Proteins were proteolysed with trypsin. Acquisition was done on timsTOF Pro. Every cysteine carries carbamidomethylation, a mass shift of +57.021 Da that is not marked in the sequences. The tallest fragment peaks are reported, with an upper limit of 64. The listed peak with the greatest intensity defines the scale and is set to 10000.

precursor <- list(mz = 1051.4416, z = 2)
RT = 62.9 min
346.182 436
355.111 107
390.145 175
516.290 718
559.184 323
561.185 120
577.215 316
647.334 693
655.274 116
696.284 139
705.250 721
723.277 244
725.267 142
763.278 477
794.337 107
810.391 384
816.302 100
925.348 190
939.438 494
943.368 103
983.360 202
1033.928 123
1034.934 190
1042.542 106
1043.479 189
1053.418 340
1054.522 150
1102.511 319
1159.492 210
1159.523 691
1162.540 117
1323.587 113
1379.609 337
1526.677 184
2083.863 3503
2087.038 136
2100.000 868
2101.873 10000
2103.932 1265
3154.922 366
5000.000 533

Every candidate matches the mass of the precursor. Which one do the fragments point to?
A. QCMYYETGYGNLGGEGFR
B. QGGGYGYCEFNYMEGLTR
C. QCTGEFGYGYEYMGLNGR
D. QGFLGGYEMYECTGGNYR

C
Matches (b and y ions) = 0 for A, 0 for B, 12 for C and 0 for D.

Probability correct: 99%
Explained peaks: 346.182 is y3 | 390.145 is b3 | 516.290 is y5 | 559.184 is b5-NH3 | 647.334 is y6 | 723.277 is b6 | 763.278 is b7-NH3 | 810.391 is y7 | 925.348 is b8-H2O | 939.438 is y8 | 943.368 is b8 | 983.360 is b9-NH3 | 1102.511 is y9 | 1159.523 is y10 | 1379.609 is y12 | 1526.677 is y13 | 2101.873 is p